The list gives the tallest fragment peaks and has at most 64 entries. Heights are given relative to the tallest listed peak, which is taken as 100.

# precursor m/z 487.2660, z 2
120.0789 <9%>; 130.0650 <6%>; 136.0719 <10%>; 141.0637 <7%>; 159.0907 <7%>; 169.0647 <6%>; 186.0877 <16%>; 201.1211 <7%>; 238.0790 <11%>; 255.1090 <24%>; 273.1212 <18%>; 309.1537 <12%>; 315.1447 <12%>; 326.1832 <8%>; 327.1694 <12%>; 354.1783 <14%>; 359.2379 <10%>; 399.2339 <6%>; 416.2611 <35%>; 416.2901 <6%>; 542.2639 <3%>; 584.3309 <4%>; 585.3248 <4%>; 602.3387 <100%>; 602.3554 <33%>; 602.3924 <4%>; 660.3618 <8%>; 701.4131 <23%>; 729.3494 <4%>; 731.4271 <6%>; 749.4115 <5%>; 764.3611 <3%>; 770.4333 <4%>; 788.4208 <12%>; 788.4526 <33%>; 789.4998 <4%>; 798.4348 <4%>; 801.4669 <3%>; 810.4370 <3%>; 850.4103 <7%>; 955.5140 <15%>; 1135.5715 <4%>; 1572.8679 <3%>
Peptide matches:
  ANSVWGALR [very high, 99%]
Modifications: none | Formula: C43H68N14O12 | Backbone bonds with an ion: 5 of 8 | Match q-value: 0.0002 | Taxon: Mus musculus | Residues the ladder does not order: A1-N2, A7-R9
Marked peaks:
* 159.0907 = immonium W
* 186.0877 = b2
* 255.1090 = b3-H2O
* 273.1212 = b3
* 315.1447 = WGA internal
* 354.1783 = b4-H2O
* 359.2379 = y3
* 399.2339 = y4-NH3
* 416.2611 = y4
* 585.3248 = y5-NH3
* 602.3387 = y5
* 701.4131 = y6
* 770.4333 = y7-H2O
* 788.4526 = y7

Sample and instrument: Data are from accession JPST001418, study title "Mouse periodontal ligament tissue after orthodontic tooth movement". organism=Mus musculus. The study profiles the extracellular matrix proteome of mouse molar periodontal ligament and how it changes under mechanical loading. Orthodontic tooth movement was induced with a coil spring for 14 days, the contralateral molar served as control, and the mesial (compression) and distal (tension) sides of the ligament were laser-microdissected and analysed separately. Recorded for this sample: strain: C57BL/6J; material: periodontal ligament, mesial side (compression); treatment: orthodontic tooth movement (Ni-Ti coil spring, 25 gf); time: 14 days. Cleavage enzyme: trypsin. Spectrometer: TripleTOF 5600.